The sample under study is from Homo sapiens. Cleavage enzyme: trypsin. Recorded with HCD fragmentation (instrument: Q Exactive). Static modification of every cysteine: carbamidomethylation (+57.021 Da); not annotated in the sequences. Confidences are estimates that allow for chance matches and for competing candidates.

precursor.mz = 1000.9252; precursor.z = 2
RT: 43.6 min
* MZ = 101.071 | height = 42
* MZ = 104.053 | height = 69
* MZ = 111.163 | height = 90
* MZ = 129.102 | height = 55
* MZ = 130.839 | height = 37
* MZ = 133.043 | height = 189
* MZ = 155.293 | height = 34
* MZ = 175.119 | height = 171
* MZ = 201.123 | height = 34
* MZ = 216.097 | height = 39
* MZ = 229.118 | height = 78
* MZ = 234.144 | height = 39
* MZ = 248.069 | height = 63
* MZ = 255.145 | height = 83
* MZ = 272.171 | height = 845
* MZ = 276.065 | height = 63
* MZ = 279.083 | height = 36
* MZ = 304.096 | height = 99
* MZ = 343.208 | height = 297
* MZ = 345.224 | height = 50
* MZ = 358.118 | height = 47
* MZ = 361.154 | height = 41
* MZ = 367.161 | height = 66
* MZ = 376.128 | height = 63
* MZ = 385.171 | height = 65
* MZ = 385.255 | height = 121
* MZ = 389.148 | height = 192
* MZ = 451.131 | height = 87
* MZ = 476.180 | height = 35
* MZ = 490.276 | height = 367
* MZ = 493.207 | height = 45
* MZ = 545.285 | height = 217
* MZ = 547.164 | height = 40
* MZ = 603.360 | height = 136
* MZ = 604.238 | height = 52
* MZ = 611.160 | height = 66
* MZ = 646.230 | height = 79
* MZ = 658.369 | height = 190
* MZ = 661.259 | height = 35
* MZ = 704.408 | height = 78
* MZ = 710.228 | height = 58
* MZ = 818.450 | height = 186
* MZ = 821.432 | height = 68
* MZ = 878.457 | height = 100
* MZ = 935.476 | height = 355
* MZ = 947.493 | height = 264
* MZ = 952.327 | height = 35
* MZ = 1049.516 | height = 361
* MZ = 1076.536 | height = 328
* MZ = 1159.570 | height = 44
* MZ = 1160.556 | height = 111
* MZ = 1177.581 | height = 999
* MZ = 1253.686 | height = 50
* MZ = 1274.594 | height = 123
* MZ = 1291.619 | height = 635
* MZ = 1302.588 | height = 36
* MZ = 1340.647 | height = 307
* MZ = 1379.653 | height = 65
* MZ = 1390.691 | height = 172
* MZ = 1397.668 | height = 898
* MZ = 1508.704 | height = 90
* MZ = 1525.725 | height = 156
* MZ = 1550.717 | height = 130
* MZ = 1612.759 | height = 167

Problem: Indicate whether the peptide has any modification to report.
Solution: Yes, the peptide has oxidation on M4.

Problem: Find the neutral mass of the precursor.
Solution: (m/z − 1.00728) × 2 = 1999.836 Da.

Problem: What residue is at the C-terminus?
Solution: R (arginine).

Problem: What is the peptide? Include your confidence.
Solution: GDMM[Oxidation]CVNQNGGYLCIPR, near certain

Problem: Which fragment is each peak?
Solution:
ion	m/z
y1	175.12
y2	272.17
y3	385.26
y4	545.29
y5	658.37
y6	821.43
y7	878.46
y8	935.48
y9	1049.52
y10	1177.58
y11	1291.62
y12	1390.69
y13	1550.72
b3	304.10
b4	451.13
b5	611.16
b6	710.23
b8	952.33
y2-NH3	255.15
y10-NH3	1160.56
y11-NH3	1274.59
b5-CH4SO	547.16
b6-CH4SO	646.23
internal MM[Oxidation]	279.08
imm Q	101.07
imm M	104.05
imm C(cam)	133.04
Probable second peptide in the scan: LDCSQGYTEENTIFAPR [z=2] - b2 229.12, y3 343.21, b3 389.15, b4 476.18, y4 490.28, y5 603.36, b5 604.24, b6 661.26, y6 704.41, y7 818.45, y8 947.49, y9 1076.54, y11 1340.65, y12 1397.67, y13 1525.73, y14 1612.76